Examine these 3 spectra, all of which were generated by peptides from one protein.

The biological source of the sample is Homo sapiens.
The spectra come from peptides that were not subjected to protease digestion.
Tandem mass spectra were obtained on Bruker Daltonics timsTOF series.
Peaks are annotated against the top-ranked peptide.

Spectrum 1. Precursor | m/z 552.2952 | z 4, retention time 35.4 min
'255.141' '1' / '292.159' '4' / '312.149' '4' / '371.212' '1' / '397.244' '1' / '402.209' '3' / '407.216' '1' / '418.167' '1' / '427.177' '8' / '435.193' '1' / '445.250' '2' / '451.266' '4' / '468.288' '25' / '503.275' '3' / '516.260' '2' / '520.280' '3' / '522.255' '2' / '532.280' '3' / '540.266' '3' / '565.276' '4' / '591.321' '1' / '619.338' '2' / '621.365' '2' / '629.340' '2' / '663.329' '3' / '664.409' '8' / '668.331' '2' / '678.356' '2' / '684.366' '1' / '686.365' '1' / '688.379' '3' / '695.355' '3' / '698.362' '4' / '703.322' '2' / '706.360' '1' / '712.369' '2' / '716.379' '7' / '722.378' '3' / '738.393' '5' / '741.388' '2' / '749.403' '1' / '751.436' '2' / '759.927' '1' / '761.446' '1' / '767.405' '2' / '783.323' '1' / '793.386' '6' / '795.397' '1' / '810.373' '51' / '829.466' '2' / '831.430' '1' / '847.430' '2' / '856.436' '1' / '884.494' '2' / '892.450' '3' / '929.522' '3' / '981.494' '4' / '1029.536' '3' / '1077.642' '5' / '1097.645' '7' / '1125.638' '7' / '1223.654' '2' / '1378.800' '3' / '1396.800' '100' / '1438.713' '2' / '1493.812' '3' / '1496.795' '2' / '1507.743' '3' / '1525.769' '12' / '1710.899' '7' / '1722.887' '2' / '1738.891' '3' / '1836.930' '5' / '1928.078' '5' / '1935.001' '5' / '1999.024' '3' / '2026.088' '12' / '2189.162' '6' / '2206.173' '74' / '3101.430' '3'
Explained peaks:
* 468.288 = y4
* 664.409 = y6 +PV
* 751.436 = y7 +S
* 1077.642 = y10 +GRL
* 1396.800 = y12 +YR
* 591.321 = y15+++ +LFD
* 1928.078 = y16 +R
* 435.193 = b3 +YDR
* 695.355 = b5 +LF
* 810.373 = b6 +D
* 565.276 = b8++ +YR
* 1738.891 = b14
* 1935.001 = b16 +PV
* 255.141 = y2-NH3
* 451.266 = y4-NH3
* 1378.800 = y12-H2O
* 1493.812 = y13-H2O
* 2026.088 = y17-NH3
* 418.167 = b3-NH3
* 1438.713 = b11-NH3
* 1710.899 = a14
* 2206.173 = prec
* 397.244 = int LSPV
* 532.280 = int DRLF
Proposed sequence: YDRLFDYRGRLSPVPVPR (firm)

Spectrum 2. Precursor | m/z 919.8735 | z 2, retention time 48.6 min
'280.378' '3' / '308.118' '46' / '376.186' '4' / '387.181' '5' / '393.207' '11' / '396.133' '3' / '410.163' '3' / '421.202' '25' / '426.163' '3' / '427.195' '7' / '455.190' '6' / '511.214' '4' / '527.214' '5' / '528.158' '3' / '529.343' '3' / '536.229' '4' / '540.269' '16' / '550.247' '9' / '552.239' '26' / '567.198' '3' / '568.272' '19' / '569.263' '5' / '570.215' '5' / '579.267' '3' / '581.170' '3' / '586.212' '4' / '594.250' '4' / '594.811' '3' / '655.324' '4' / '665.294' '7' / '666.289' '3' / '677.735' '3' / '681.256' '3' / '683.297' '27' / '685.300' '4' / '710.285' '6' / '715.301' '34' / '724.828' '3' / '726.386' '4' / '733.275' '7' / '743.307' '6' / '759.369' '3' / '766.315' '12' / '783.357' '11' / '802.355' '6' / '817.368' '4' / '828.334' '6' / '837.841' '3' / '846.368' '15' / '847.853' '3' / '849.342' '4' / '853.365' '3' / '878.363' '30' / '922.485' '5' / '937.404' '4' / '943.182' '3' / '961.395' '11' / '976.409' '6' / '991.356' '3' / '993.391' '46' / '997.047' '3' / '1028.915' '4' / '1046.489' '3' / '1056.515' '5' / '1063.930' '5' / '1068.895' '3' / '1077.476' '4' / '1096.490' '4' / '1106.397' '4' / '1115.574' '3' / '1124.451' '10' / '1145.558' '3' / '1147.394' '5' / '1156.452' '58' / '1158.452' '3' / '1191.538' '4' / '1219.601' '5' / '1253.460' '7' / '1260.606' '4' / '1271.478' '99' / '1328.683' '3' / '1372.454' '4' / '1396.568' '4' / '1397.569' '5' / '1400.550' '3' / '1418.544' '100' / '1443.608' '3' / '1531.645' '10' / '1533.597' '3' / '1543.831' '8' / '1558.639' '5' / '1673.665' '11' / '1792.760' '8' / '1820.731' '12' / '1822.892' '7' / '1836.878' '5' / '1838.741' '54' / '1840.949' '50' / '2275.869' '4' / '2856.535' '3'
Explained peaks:
* 396.133 = y3 +DDF
* 552.239 = y4 +R
* 715.301 = y5 +Y
* 878.363 = y6 +Y
* 993.391 = y7 +D
* 1156.452 = y8 +Y
* 1271.478 = y9 +D
* 1418.544 = y10 +F
* 1531.645 = y11 +I
* 766.315 = y11++
* 847.853 = y12++ +Y
* 308.118 = b3 +SGY
* 421.202 = b4 +I
* 568.272 = b5 +F
* 683.297 = b6 +D
* 846.368 = b7 +Y
* 961.395 = b8 +D
* 1124.451 = b9 +Y
* 1443.608 = b11 +YR
* 1558.639 = b12 +D
* 1673.665 = b13 +D
* 570.215 = y8-NH3++
* 1253.460 = y9-H2O
* 1400.550 = y10-H2O
* 665.294 = b6-H2O
* 393.207 = a4
* 1838.741 = prec
* 376.186 = int IFD
* 426.163 = int FDY
* 666.289 = b6-H2O 13C
Proposed sequence: SGYIFDYDYYRDDF (firm)

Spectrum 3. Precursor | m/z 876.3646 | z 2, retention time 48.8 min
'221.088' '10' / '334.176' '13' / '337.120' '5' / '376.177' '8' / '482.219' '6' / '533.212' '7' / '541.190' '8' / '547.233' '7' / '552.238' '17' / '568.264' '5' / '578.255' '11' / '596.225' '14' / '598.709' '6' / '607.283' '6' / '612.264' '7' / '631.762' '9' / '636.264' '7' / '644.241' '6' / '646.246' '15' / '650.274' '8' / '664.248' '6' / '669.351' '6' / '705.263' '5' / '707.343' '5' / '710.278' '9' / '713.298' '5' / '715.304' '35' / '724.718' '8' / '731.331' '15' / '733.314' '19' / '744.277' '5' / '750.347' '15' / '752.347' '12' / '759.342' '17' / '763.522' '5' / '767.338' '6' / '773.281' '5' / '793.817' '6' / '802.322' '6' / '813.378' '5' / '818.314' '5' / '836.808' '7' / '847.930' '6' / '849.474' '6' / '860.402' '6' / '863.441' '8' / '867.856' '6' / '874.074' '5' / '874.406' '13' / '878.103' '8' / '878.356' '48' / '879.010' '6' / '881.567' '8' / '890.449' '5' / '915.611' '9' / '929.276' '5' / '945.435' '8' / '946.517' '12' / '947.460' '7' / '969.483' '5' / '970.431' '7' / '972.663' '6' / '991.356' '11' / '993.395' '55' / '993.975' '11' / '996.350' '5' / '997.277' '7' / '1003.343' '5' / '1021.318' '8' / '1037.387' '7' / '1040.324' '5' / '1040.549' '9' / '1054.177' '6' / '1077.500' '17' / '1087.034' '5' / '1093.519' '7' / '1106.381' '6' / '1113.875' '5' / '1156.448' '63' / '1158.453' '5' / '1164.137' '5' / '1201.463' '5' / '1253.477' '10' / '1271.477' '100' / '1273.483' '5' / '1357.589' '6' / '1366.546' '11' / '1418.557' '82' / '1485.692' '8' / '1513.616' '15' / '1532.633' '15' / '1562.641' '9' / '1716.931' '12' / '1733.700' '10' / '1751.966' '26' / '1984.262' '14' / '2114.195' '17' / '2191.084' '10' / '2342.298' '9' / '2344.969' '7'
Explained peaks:
* 552.238 = y4
* 715.304 = y5 +Y
* 878.356 = y6 +Y
* 993.395 = y7 +D
* 1156.448 = y8 +Y
* 1271.477 = y9 +D
* 636.264 = y9++
* 1418.557 = y10 +F
* 221.088 = b2 +GY
* 334.176 = b3 +I
* 759.342 = b6 +FDY
* 1037.387 = b8 +DY
* 793.817 = b12++
* 1253.477 = y9-H2O
* 1513.616 = y11-H2O
* 578.255 = b5-H2O
* 731.331 = a6
* 867.856 = prec-NH3++
* 541.190 = int FDYD
Proposed sequence: GYIFDYDYYRDDF (firm)

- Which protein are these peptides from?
  RNA-binding protein Raly (RALY, Q9UKM9).

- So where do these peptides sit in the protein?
  SGYIFDYDYYRDDF (110-123), GYIFDYDYYRDDF (111-123), YDRLFDYRGRLSPVPVPR (124-141).

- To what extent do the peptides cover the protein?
  Coverage: 32 of 306 residues, 10%.